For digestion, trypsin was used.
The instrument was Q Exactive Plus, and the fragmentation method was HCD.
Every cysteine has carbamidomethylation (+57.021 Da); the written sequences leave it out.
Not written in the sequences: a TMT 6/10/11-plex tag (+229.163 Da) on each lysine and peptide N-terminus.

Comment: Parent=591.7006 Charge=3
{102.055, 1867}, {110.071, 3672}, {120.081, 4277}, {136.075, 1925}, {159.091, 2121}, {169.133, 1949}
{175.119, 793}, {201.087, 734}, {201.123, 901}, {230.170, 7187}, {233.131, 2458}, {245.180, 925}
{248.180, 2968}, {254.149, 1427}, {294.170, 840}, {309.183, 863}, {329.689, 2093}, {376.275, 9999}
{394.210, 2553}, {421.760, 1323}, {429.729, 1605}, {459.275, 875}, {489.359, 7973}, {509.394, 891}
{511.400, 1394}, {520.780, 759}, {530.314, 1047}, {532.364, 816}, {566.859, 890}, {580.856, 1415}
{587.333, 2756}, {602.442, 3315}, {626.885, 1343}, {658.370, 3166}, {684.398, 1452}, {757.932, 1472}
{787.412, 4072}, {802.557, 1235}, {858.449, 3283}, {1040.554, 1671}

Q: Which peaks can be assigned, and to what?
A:
376.275: y1 +K
489.359: y2 +L
245.180: y2 2+
602.442: y3 +L
802.557: y5 +SL
459.275: b3 +TGA
530.314: b4 +A
587.333: b5 +G
658.370: b6 +A
787.412: b7 +E
858.449: b8 +A
1040.554: b10-H2O
201.087: int AE
201.123: int LS
102.055: immonium E
230.170: tag ion

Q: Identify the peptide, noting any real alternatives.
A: TGAAGAEALSLLLK
Probability: 99%